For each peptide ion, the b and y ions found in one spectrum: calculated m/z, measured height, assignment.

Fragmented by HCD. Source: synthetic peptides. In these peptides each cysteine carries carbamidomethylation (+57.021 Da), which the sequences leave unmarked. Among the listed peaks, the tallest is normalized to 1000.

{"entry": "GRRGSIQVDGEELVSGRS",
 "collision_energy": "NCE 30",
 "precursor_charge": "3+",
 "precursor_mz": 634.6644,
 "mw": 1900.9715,
 "peakList": [[406.20,62,"y4"],[485.26,1000,"b9^2+"],[505.27,62,"y5"],[578.30,62,"b11^2+"],[618.36,125,"y6"],[642.82,125,"b12^2+"],[699.36,125,"b13^2+"],[747.40,125,"y7"],[748.89,62,"b14^2+"],[933.46,375,"y9"]]}

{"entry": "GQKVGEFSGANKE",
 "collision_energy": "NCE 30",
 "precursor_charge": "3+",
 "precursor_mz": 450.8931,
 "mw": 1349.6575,
 "peakList": [[148.06,310,"y1"],[186.09,220,"b2"],[231.12,30,"y4^2+"],[259.63,40,"y5^2+"],[276.16,310,"y2"],[303.15,180,"y6^2+"],[314.18,100,"b3"],[376.68,50,"y7^2+"],[390.20,320,"y3"],[413.25,150,"b4"],[417.21,20,"b8^2+"],[441.20,90,"y8^2+"],[461.24,260,"y4"],[470.27,120,"b5"],[518.26,1000,"y5"],[583.30,210,"y11^2+"],[599.31,640,"b6"],[605.29,800,"y6"],[647.33,50,"y12^2+"],[746.38,200,"b7"],[752.36,130,"y7"],[938.42,60,"y9"]]}

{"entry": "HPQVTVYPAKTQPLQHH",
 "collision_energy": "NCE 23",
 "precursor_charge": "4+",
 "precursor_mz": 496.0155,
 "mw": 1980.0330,
 "peakList": [[156.08,50,"y1"],[235.12,30,"b2"],[282.15,50,"b5^2+"],[293.14,10,"y2"],[316.17,20,"y5^2+"],[331.68,10,"b6^2+"],[363.18,20,"b3"],[386.21,160,"y10^3+"],[413.22,20,"b7^2+"],[421.19,20,"y3"],[440.57,100,"y11^3+"],[462.25,40,"b4"],[494.77,30,"y8^2+"],[530.29,50,"y9^2+"],[563.29,100,"b5"],[578.81,1000,"y10^2+"],[615.33,20,"y16^3+"],[631.33,50,"y5"],[660.35,240,"y11^2+"],[662.36,350,"b6"],[675.86,20,"b12^2+"],[709.88,60,"y12^2+"],[760.40,10,"y13^2+"],[825.43,40,"b7"],[860.44,20,"y7"]]}

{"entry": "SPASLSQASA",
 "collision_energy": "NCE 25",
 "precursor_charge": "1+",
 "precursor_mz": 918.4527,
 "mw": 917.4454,
 "peakList": [[343.16,120,"b4"],[376.18,80,"y4"],[456.25,350,"b5"],[543.28,250,"b6"],[663.33,90,"y7"],[671.34,480,"b7"],[742.37,1000,"b8"],[829.41,340,"b9"]]}

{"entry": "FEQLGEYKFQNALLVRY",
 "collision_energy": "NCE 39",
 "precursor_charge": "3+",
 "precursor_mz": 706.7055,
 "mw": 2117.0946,
 "peakList": [[277.12,600,"b2"],[338.18,260,"y2"],[405.18,370,"b3"],[437.25,270,"y3"],[518.26,70,"b4"],[550.33,490,"y4"],[626.36,130,"y10^2+"],[663.42,430,"y5"],[707.90,60,"y11^2+"],[734.46,340,"y6"],[800.93,60,"y13^2+"],[848.50,560,"y7"],[857.47,50,"y14^2+"],[976.56,570,"y8"],[1123.63,1000,"y9"],[1251.72,250,"y10"],[1414.78,130,"y11"],[1600.85,70,"y13"]]}

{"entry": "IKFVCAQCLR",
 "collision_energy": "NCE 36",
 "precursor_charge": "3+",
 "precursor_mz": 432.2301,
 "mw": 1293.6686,
 "peakList": [[175.12,1000,"y1"],[242.19,200,"b2"],[288.20,390,"y2"],[389.25,160,"b3"],[448.23,960,"y3"],[488.32,60,"b4"],[576.29,600,"y4"],[647.33,450,"y5"],[807.36,380,"y6"],[906.43,200,"y7"],[1053.50,80,"y8"]]}

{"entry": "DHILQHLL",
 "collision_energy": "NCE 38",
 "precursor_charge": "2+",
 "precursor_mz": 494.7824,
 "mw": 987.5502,
 "peakList": [[132.10,770,"y1"],[240.13,180,"b4^2+"],[245.19,450,"y2"],[253.09,1000,"b2"],[366.18,550,"b3"],[372.69,200,"b6^2+"],[382.24,390,"y3"],[479.26,400,"b4"],[510.30,90,"y4"],[607.32,540,"b5"],[623.39,100,"y5"],[736.47,90,"y6"],[744.38,210,"b6"]]}

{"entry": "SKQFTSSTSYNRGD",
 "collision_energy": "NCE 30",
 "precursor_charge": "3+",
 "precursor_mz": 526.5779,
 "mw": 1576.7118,
 "peakList": [[134.04,20,"y1"],[191.07,10,"y2"],[216.13,170,"b2"],[231.11,30,"y4^2+"],[296.66,50,"b5^2+"],[312.64,80,"y5^2+"],[340.17,20,"b6^2+"],[344.19,70,"b3"],[347.17,60,"y3"],[356.16,90,"y6^2+"],[406.68,50,"y7^2+"],[434.21,10,"b8^2+"],[461.21,590,"y4"],[491.26,100,"b4"],[592.31,100,"b5"],[616.28,10,"b11^2+"],[624.27,810,"y5"],[679.34,90,"b6"],[711.31,1000,"y6"],[766.37,70,"b7"],[812.35,280,"y7"],[867.42,30,"b8"],[899.39,100,"y8"],[954.45,30,"b9"],[986.42,60,"y9"]]}

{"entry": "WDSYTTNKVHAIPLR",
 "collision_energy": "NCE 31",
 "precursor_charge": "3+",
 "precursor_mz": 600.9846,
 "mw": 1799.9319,
 "peakList": [[175.12,350,"y1"],[288.20,20,"y2"],[302.11,350,"b2"],[353.72,320,"y6^2+"],[385.26,790,"y3"],[389.15,150,"b3"],[403.26,50,"y7^2+"],[467.30,80,"y8^2+"],[498.34,300,"y4"],[524.32,120,"y9^2+"],[569.38,650,"y5"],[574.85,280,"y10^2+"],[625.37,720,"y11^2+"],[652.31,20,"b11^2+"],[706.44,800,"y6"],[706.90,380,"y12^2+"],[750.42,1000,"y13^2+"],[805.50,350,"y7"],[807.93,800,"y14^2+"],[933.60,80,"y8"],[1047.64,50,"y9"],[1148.69,60,"y10"],[1249.74,50,"y11"]]}

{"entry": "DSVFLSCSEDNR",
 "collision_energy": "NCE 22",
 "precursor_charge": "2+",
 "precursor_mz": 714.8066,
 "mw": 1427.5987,
 "peakList": [[175.12,20,"y1"],[203.07,60,"b2"],[289.16,80,"y2"],[302.13,390,"b3"],[404.19,70,"y3"],[434.17,10,"y7^2+"],[449.20,350,"b4"],[490.71,40,"y8^2+"],[533.23,60,"y4"],[562.29,220,"b5"],[564.24,330,"y9^2+"],[613.78,130,"y10^2+"],[620.26,160,"y5"],[649.32,70,"b6"],[780.29,290,"y6"],[809.35,20,"b7"],[867.33,1000,"y7"],[980.41,450,"y8"],[1127.48,350,"y9"],[1226.55,10,"y10"]]}